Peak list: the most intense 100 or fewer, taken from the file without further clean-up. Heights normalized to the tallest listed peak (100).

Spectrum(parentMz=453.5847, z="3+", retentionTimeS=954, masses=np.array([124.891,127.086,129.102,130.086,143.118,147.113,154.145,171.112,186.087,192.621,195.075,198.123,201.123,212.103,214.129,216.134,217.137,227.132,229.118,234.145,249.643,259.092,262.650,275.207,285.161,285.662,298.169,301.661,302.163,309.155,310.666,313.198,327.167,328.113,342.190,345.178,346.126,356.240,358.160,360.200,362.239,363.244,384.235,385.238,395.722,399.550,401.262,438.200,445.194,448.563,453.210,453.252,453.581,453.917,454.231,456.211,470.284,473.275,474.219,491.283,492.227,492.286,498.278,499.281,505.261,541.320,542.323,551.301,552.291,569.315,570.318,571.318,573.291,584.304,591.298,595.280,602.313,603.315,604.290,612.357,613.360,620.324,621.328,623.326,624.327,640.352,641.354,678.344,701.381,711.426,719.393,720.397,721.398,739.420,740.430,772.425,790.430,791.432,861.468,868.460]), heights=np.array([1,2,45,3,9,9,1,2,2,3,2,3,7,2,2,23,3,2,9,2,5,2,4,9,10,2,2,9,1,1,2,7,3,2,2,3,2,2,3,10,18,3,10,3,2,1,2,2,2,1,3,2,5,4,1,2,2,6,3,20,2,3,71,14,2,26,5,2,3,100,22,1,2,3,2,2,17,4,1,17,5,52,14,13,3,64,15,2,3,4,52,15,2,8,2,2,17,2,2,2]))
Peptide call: [Carbamidomethyl]-RVANAAVEESKK
Confidence: 0.90
Other contenders: none
Mods: carbamidomethylation on the N-terminus; Calculated monoisotopic mass: 1357.7314 Da; Precursor mass error: +0.7 ppm; Matched intensity: 94%; Cleavages seen: 11 of 11; Protein: Perilipin-4-like isoform X1 (LOC113502218, A0A7E5WFK9); Location: 1019-1030
Labelled peaks:
129.10 → y1-H2O
130.09 → y1-NH3
143.12 → VA-CO internal
147.11 → y1
171.11 → VA internal
186.09 → AN internal
192.62 → b3^2
198.12 → SK-H2O internal
201.12 → VE-CO internal
214.13 → b1
216.13 → SK internal
217.14 → SK internal iso1
229.12 → VE internal
249.64 → b4^2
259.09 → EE internal
275.21 → y2
285.16 → b5^2
285.66 → b5^2 iso1
301.66 → y5-H2O^2
302.16 → y5-H2O^2 iso1
310.67 → y5^2
313.20 → b2
327.17 → ESK-H2O internal
328.11 → EES-H2O internal
345.18 → ESK internal
346.13 → EES internal
356.24 → a3
358.16 → VEE internal
360.20 → y6^2
362.24 → y3
363.24 → y3 iso1
384.24 → b3
385.24 → b3 iso1
395.72 → y7^2
445.19 → VEES internal
453.58 → precursor^3
453.92 → precursor^3 iso1
470.28 → a4
473.28 → y4-H2O
474.22 → EESK internal
491.28 → y4
492.29 → y4 iso1
498.28 → b4
499.28 → b4 iso1
541.32 → a5
542.32 → a5 iso1
551.30 → b5-H2O
552.29 → b5-NH3
569.32 → b5
570.32 → b5 iso1
571.32 → b5 iso2
602.31 → y5-H2O
603.32 → y5-H2O iso1
612.36 → a6
613.36 → a6 iso1
620.32 → y5
621.33 → y5 iso1
623.33 → b6-NH3
624.33 → b6-NH3 iso1
640.35 → b6
641.35 → b6 iso1
701.38 → y6-H2O
711.43 → a7
719.39 → y6
720.40 → y6 iso1
721.40 → y6 iso2
739.42 → b7
740.43 → b7 iso1
772.43 → y7-H2O
790.43 → y7
791.43 → y7 iso1
861.47 → y8
868.46 → b8

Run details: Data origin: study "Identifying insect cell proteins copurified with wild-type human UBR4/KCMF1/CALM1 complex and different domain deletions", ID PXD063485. The sample comes from Trichoplusia ni. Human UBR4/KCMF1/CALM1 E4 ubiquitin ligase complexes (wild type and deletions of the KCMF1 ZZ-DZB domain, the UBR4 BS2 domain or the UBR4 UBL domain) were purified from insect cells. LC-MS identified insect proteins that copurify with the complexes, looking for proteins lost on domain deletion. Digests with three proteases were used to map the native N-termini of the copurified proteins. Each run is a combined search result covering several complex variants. Sample conditions: strain: High Five cells; material: purified recombinant human UBR4/KCMF1/CALM1 complex with copurified insect proteins; extract: HisTrap affinity and size-exclusion purification. Digest: trypsin. The fragmentation method was HCD, and the measurements were made on Orbitrap Exploris 480.